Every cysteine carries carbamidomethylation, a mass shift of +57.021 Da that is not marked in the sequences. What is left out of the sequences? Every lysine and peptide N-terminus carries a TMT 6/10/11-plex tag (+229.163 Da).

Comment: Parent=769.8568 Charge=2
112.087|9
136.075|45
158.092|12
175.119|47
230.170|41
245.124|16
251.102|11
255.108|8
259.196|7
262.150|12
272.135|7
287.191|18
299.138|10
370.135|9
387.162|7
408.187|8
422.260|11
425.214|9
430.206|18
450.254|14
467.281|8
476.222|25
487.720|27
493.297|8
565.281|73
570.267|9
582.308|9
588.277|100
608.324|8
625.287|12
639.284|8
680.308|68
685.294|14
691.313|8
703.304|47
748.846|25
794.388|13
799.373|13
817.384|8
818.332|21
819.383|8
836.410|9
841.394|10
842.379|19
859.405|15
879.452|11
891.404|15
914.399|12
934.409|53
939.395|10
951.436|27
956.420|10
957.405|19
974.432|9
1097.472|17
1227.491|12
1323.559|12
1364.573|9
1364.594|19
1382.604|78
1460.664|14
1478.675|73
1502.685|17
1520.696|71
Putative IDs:
1. GYDDRDYYSR, very strong
Chemical formula: C64[13C]4H96N17[15N]O23
Precursor error: -0.6 ppm
Source protein: Transformer-2 protein homolog beta (Tra2b, P62996)
Taxon: Mus musculus
Marked peaks: [(588.28, "y4"), (565.28, "b3"), (680.31, "b4"), (934.41, "b6-NH3"), (703.30, "y5"), (175.12, "y1"), (136.08, "imm(Y)"), (230.17, "intact tag"), (487.72, "y7++"), (951.44, "b6"), (476.22, "b6++"), (957.41, "y7-NH3"), (842.38, "y6-NH3"), (1364.59, "b9"), (430.21, "y6++"), (287.19, "b1"), (1097.47, "b7-NH3"), (245.12, "y2-NH3"), (859.41, "y6"), (685.29, "y5-H2O"), (450.25, "b2"), (158.09, "y1-NH3"), (262.15, "y2"), (251.10, "YS internal"), (422.26, "a2"), (841.39, "y6-H2O"), (956.42, "y7-H2O"), (974.43, "y7"), (425.21, "y3"), (836.41, "b5"), (570.27, "y4-H2O"), (112.09, "imm(R-NH3)"), (819.38, "b5-NH3"), (408.19, "y3-NH3"), (639.28, "b8++"), (387.16, "DDR internal"), (272.14, "DR internal"), (259.20, "a1")]

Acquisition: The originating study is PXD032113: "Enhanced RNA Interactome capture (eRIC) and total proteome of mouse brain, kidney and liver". Organism of origin: Mus musculus. Protease: trypsin. Measured on Orbitrap Fusion Lumos.